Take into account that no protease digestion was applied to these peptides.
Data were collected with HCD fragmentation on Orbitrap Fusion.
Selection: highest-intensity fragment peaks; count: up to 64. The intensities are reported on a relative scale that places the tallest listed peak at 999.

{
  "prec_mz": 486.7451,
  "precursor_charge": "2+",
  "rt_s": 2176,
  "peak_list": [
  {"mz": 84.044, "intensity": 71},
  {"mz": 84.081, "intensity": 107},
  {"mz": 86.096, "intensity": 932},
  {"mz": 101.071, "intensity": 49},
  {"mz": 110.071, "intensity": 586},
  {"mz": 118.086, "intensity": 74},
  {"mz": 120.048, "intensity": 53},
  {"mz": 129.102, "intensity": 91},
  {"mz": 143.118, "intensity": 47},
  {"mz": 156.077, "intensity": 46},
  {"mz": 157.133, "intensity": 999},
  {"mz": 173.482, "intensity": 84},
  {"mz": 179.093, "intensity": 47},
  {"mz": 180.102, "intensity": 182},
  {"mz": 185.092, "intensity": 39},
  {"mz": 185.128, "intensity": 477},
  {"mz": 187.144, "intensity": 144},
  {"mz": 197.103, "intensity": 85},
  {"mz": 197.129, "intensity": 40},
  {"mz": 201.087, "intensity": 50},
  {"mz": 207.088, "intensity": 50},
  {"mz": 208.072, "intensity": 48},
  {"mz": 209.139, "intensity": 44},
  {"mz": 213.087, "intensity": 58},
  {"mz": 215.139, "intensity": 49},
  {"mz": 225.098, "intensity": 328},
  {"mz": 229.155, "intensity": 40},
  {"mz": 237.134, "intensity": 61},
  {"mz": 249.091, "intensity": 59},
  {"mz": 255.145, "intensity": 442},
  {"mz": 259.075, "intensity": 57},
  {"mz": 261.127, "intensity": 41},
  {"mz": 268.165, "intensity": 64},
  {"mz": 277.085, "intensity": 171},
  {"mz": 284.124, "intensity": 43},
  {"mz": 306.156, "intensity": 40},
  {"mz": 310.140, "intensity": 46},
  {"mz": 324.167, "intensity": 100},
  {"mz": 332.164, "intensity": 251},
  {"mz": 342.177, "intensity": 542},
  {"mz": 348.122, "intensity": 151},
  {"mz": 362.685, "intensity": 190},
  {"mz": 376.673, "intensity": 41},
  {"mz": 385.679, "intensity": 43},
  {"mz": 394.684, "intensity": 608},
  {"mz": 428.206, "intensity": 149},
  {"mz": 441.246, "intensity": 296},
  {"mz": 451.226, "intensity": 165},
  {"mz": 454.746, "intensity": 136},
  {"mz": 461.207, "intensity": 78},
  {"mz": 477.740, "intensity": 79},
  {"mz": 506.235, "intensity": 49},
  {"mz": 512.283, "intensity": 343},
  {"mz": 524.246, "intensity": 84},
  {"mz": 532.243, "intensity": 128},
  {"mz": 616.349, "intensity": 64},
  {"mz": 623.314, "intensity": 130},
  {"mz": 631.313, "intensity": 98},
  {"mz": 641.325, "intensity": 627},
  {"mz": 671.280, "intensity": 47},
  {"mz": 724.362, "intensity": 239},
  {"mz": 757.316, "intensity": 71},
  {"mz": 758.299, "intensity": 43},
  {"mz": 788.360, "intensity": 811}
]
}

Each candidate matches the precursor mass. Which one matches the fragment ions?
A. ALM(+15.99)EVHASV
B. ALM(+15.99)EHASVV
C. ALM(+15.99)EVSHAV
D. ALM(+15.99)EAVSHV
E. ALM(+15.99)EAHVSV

Answer D: ALM(+15.99)EAVSHV. Ion types: b and y; matched: 10 for A, 10 for B, 10 for C, 15 for D and 12 for E.

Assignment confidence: 0.99
Ions assigned:
| m/z | ion |
|---|---|
| 118.086 | y1 |
| 255.145 | y2 |
| 342.177 | y3 |
| 441.246 | y4 |
| 512.283 | y5 |
| 641.325 | y6 |
| 788.360 | y7 |
| 394.684 | y7(2+) |
| 451.226 | y8(2+) |
| 185.128 | b2 |
| 332.164 | b3 |
| 461.207 | b4 |
| 532.243 | b5 |
| 631.313 | b6 |
| 428.206 | b8(2+) |
| 237.134 | y2-H2O |
| 324.167 | y3-H2O |
| 623.314 | y6-H2O |
| 724.362 | y7-CH4SO |
| 362.685 | y7-CH4SO(2+) |
| 385.679 | y7-H2O(2+) |
| 268.165 | b3-CH4SO |
| 157.133 | a2 |
| 454.746 | precursor-CH4SO(2+) |
| 477.740 | precursor-H2O(2+) |
| 197.103 | int SH-CO |
| 201.087 | int EA |
| 207.088 | int SH-H2O |
| 225.098 | int SH |
| 249.091 | int M(+15.99)E-CO |
| 259.075 | int M(+15.99)E-H2O |
| 261.127 | int LM(+15.99) |
| 277.085 | int M(+15.99)E |
| 348.122 | int M(+15.99)EA |
| 84.044 | imm E-H2O |
| 86.096 | imm L/I |
| 110.071 | imm H |